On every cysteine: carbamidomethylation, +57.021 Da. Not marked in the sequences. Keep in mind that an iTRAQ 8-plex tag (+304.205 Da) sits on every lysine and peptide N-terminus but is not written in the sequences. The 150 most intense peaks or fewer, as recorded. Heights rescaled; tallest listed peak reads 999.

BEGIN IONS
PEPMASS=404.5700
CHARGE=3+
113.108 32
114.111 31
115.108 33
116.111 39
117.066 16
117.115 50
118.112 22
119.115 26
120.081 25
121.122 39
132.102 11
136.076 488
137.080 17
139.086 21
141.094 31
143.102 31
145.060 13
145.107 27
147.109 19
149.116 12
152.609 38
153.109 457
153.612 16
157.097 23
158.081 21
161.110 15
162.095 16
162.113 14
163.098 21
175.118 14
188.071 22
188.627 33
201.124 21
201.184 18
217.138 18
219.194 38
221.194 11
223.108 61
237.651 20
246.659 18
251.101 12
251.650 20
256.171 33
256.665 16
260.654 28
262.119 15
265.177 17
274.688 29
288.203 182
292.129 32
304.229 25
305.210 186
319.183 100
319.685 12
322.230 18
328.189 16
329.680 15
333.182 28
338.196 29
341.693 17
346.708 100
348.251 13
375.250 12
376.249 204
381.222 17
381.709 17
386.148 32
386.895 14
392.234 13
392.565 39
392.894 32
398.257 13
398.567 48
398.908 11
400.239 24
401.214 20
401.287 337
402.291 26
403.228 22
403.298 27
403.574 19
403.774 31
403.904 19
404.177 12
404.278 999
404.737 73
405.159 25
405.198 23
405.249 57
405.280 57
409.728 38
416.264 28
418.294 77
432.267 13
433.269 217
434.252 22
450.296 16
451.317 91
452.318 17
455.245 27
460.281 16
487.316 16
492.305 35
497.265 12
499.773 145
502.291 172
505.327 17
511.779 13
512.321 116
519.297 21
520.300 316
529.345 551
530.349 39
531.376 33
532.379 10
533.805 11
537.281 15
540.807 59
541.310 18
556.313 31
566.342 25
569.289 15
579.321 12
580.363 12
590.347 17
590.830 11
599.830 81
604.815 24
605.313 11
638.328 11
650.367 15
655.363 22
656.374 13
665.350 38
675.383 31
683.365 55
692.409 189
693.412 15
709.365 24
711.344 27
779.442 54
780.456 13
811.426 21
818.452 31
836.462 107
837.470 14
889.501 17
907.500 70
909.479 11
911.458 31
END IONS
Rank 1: AGSYQIRI
ID confidence: 99%
PTMs: only the fixed ones | Calculated monoisotopic mass: 1210.6977 Da | Mass error: -7.8 ppm | Backbone bonds with an ion: 7 of 7 | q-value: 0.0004 | Taxon: Phaeodactylum tricornutum
Fragment assignments: 132.102: y1, 288.203: y2, 401.287: y3, 529.345: y4, 265.177: y4++, 692.409: y5, 346.708: y5++, 779.442: y6, 836.462: y7, 376.249: b1, 433.269: b2, 520.300: b3, 683.365: b4, 811.426: b5, 540.807: b7++, 512.321: y4-NH3, 256.665: y4-NH3++, 675.383: y5-NH3, 338.196: y5-NH3++, 381.222: y6-H2O++, 381.709: y6-NH3++, 818.452: y7-H2O, 409.728: y7-H2O++, 502.291: b3-H2O, 665.350: b4-H2O, 348.251: a1, 492.305: a3, 398.567: precursor-H2O+++, 117.066: int GS-CO, 145.060: int GS, 223.108: int SY-CO, 251.101: int SY, 292.129: int YQ, 136.076: Y immonium, 305.210: intact tag, 113.108: tag reporter, 114.111: tag reporter, 115.108: tag reporter, 116.111: tag reporter, 117.115: tag reporter, 118.112: tag reporter, 119.115: tag reporter, 121.122: tag reporter, 137.080: Y immonium isotope, 402.291: y3 isotope, 530.349: y4 isotope, 541.310: b7++ isotope, 693.412: y5 isotope, 837.470: y7 isotope

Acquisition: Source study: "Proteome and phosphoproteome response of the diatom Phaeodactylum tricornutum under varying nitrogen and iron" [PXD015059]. Sample species: Phaeodactylum tricornutum. Proteolysis: trypsin. MS used: LTQ Orbitrap Velos.